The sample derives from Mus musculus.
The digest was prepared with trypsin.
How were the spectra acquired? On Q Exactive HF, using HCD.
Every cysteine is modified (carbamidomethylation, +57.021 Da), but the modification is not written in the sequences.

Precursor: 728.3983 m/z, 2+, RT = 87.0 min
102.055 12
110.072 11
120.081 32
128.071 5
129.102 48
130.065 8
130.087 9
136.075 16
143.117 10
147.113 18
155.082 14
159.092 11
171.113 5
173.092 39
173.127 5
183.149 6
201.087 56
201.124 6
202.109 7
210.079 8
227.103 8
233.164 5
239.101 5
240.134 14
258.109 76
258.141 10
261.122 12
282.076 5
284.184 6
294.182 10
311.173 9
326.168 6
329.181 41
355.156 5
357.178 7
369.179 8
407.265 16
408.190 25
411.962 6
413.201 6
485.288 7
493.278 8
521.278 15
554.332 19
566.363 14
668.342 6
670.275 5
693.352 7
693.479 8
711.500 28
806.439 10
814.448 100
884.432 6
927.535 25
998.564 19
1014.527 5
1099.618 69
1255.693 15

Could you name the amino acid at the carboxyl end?
Lysine, written K.

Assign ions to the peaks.
102.055 → imm E
120.081 → imm F
129.102 → y1-H2O+
130.087 → y1-NH3+
136.075 → imm Y
147.113 → y1+
173.092 → a2+
173.127 → int(VT-CO)
201.087 → b2+
201.124 → int(VT)
258.109 → b3+
261.122 → int(PY)
294.182 → y2+
329.181 → a4+
357.178 → b4+
407.265 → y3+
408.190 → int(PYF)
521.278 → int(LPYF)
554.332 → y4+
668.342 → int(PYFLF)
814.448 → y6+
927.535 → y7+
998.564 → y8+
1099.618 → y9+
1255.693 → y11+

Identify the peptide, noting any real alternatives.
AEGVTALPYFLFK, probability 99%